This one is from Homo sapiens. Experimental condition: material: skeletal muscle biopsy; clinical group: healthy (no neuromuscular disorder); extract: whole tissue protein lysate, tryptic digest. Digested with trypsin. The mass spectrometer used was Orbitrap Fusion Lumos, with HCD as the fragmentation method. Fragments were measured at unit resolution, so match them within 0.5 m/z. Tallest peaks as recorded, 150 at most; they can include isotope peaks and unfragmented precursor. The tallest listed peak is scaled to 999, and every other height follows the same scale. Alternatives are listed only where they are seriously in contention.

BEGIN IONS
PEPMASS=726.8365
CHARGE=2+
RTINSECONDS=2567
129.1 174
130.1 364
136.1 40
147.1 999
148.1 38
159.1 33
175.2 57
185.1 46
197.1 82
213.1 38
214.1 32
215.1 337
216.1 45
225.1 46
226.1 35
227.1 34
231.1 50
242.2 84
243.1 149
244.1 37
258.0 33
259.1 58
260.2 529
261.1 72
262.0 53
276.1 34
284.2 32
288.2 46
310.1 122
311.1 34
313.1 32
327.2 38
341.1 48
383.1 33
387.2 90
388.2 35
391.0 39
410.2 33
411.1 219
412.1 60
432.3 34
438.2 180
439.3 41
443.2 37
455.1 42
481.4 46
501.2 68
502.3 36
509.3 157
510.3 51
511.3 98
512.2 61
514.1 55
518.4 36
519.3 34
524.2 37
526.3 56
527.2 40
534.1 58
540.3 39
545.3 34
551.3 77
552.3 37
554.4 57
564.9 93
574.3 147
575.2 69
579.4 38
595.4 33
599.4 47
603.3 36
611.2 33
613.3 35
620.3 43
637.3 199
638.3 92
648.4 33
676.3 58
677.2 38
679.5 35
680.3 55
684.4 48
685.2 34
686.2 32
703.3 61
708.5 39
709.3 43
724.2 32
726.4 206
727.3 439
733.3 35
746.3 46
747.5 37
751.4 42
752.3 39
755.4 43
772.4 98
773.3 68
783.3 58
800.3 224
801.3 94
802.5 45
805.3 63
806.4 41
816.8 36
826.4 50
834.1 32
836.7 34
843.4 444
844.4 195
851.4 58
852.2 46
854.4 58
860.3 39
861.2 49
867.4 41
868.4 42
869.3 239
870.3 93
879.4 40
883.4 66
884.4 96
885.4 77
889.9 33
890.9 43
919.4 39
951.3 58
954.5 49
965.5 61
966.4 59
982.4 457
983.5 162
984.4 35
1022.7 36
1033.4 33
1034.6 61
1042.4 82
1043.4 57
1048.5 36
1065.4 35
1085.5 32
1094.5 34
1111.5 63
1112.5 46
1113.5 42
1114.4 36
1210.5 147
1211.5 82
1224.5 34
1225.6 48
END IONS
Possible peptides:
#1 ELPPDQAQYC(triox)IK (90%)
PTMs: trioxidation on C10
Calculated mass: 1451.6602 Da
Precursor error: -1.2 ppm
Matched intensity: 32%
Backbone bonds with an ion: 7 of 11
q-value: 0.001
Observed mass: 1451.658 Da
Peak identities: y1-H2O (129.1) | y1-NH3 (130.1) | immonium Y (136.1) | y1 (147.1) | a2 (215.1) | b2-H2O (225.1) | y2-H2O (242.2) | b2 (243.1) | y2 (260.2) | y6²⁺ (387.2) | y3 (411.1) | y3 M+1 (412.1) | y4 (574.3) | y4 M+1 (575.2) | b6 (680.3) | b7-H2O (733.3) | b7 (751.4) | b8 (879.4) | y7-NH3 (884.4) | b9 (1042.4) | b9 M+1 (1043.4) | y10 (1210.5) | y10 M+1 (1211.5)